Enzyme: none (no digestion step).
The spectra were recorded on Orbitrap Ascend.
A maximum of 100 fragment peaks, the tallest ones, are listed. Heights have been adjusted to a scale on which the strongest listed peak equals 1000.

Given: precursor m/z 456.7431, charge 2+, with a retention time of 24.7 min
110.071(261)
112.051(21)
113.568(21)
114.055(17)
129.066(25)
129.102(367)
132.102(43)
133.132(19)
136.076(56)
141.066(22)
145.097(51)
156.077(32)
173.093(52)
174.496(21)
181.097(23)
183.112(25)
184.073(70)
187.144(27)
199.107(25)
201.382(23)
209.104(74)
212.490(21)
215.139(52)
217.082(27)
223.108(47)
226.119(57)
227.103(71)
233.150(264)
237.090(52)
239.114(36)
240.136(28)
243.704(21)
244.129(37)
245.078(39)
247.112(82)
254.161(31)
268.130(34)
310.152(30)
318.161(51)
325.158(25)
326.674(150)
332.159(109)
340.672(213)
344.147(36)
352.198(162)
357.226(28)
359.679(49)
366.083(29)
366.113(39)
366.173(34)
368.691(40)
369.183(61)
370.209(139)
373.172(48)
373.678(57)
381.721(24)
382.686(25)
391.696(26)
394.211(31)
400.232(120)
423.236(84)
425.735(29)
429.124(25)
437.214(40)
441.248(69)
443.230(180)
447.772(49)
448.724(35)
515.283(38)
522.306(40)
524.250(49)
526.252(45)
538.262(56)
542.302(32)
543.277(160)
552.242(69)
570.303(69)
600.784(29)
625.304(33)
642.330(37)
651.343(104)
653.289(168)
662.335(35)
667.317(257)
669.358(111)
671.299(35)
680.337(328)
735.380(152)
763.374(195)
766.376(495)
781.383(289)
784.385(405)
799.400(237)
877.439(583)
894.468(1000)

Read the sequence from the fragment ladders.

Neutral precursor mass: 911.472 Da, from m/z 456.7431 at charge 2+.

y series from the C-terminal end, starting value H2O + H+ (19.018):
y1 132.102: +113.084 = L/I
y2 233.150: +101.048 = T
y3 370.209: +137.059 = H
y4 441.248: +71.039 = A
y6 669.358: +228.110 = a gap consistent with D + L/I, or E + V, or M + P
y7 784.385: +115.027 = D
From the final y ion to the full peptide (MH+): 128.09 = K

From a start of one proton (1.007), the b ions read from the N-terminal end:
b2 244.129: +243.122 = a gap consistent with D + K, or R + S
b3 373.172: +129.043 = E
b5 543.277: +170.105 = a gap consistent with A + V, or G + L/I
b6 680.337: +137.060 = H
b7 781.383: +101.046 = T
Going from the last b ion to the whole peptide (MH+ minus water): 113.09 = L/I

The complement of y 441.248 lies 99.07 from b 373.172: V

The matched peptide is KDEVAHTL, calculated mass 911.471 Da. The masses do not tell L from I, so that choice is not read from the ladders.

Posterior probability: 99%
Fragment matches: 132.102 y1+ | 233.150 y2+ | 370.209 y3+ | 441.248 y4+ | 669.358 y6+ | 784.385 y7+ | 244.129 b2+ | 373.172 b3+ | 543.277 b5+ | 680.337 b6+ | 340.672 b6++ | 781.383 b7+ | 215.139 y2-H2O+ | 352.198 y3-H2O+ | 423.236 y4-H2O+ | 522.306 y5-H2O+ | 651.343 y6-H2O+ | 766.376 y7-H2O+ | 226.119 b2-H2O+ | 227.103 b2-NH3+ | 526.252 b5-NH3+ | 332.159 b6-NH3++ | 763.374 b7-H2O+ | 382.686 b7-NH3++ | 515.283 a5+ | 209.104 int. AH | 217.082 int. DE-CO | 239.114 int. HT | 245.078 int. DE | 310.152 int. AHT | 344.147 int. DEV | 437.214 int. EVAH | 110.071 immonium H